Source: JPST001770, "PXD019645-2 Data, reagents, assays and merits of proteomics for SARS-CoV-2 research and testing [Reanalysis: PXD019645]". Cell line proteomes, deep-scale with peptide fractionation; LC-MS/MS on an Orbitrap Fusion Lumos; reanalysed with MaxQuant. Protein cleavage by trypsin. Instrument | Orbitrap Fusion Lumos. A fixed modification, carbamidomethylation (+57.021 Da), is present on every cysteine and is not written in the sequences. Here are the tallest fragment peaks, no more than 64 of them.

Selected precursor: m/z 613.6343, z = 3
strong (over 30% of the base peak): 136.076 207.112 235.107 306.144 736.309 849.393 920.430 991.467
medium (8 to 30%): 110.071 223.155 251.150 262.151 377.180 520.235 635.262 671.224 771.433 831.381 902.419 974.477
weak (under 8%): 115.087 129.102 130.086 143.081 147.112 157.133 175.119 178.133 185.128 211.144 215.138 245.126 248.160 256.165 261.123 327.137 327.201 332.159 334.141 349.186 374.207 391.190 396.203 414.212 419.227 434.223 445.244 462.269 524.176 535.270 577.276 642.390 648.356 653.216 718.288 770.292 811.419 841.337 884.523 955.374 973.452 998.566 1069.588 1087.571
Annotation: 147.112 (y1), 642.390 (y5), 771.433 (y6), 884.523 (y7), 998.566 (y8), 1069.588 (y9), 671.224 (b6), 770.292 (b7), 841.337 (b8), 955.374 (b9), 129.102 (y1-H2O), 130.086 (y1-NH3), 524.176 (b5-H2O), 653.216 (b6-H2O), 110.071 (immonium H)
Peptide matches:
1. HDDSSEVANIEERPIK [strong, 90%]
Modified residues: none | Formula: C76H123N23O30 | Mass error: +0.2 ppm | Cleavages seen: 7 of 15 | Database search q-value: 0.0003 | Precursor neutral mass: 1837.881 Da | Order taken from the database: H1-E6, E12-I15